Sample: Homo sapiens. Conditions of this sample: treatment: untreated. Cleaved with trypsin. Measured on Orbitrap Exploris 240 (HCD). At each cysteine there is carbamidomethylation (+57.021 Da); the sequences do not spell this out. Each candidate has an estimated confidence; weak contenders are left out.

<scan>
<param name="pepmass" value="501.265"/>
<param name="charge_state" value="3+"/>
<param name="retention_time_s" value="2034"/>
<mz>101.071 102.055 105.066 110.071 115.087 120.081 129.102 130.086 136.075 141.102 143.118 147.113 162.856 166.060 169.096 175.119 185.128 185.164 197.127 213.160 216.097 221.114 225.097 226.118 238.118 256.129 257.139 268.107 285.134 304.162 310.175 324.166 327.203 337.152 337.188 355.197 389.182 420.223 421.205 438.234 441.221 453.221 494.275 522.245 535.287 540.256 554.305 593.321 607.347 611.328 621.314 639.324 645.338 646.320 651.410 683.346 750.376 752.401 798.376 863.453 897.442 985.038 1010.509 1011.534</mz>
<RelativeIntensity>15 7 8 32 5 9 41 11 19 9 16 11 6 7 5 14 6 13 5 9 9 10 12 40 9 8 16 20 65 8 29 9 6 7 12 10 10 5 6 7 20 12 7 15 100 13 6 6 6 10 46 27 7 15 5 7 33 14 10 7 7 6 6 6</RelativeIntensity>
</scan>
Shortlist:
- FHPASVLSQPQYK [almost certain]
Calculated mass: 1500.7725 Da | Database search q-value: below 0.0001 | Neutral mass: 1500.773 Da
Ions assigned: 535.29 (y4), 285.13 (b2), 621.31 (b6-18), 129.10 (y1-18), 226.12 (int QP), 750.38 (y6), 110.07 (imm(H)), 310.18 (y2), 639.32 (b6), 136.08 (imm(Y)), 257.14 (a2), 646.32 (y5-17), 101.07 (imm(Q)), 522.25 (b5-18), 752.40 (b7), 185.16 (int VL-28), 540.26 (b5), 453.22 (b4), 147.11 (y1), 130.09 (y1-17), 389.18 (int PQY), 611.33 (a6), 355.20 (int PASV), 238.12 (int PAS-18), 120.08 (imm(F)), 213.16 (int VL), 141.10 (int PA-28), 216.10 (int SQ), 256.13 (int PAS), 863.45 (y7), 438.23 (y3), 421.21 (y3-17), 420.22 (b8^2), 169.10 (int PA)